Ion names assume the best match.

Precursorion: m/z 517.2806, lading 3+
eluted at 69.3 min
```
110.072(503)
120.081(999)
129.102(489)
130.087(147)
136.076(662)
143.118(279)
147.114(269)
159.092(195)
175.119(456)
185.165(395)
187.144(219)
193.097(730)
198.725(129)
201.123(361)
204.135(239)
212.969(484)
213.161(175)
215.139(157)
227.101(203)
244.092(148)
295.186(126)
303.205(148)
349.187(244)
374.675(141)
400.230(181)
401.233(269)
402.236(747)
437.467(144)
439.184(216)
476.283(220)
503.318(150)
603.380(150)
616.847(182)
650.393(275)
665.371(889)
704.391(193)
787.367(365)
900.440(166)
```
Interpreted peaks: 147.114 -> y1 +K, 204.135 -> y2 +G, 303.205 -> y3 +V, 503.318 -> y5 +SL, 650.393 -> y6 +F, 349.187 -> b3 +KGY, 787.367 -> b7, 900.440 -> b8 +I, 129.102 -> y1-H2O, 130.087 -> y1-NH3, 439.184 -> int. PPED, 120.081 -> imm. F, 136.076 -> imm. Y
Best match: KGYPPEDIFSLVGK [99%]
Molecular formula: C73H112N16O21
Monoisotopic mass: 1548.8188 Da
Intensity explained: 36%
Backbone bonds with an ion: 7 of 13
Stretches of unproven order: K1-Y3, P4-D7, S10-L11

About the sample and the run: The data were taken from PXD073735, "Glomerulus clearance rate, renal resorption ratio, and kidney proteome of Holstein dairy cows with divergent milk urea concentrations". The sample was sourced from Bos taurus. Sample details: strain: German Holstein; material: kidney cortex and medulla; medium: total mixed ration, 15% crude protein. The digest was prepared with trypsin. Note that the instrument was Q Exactive HF.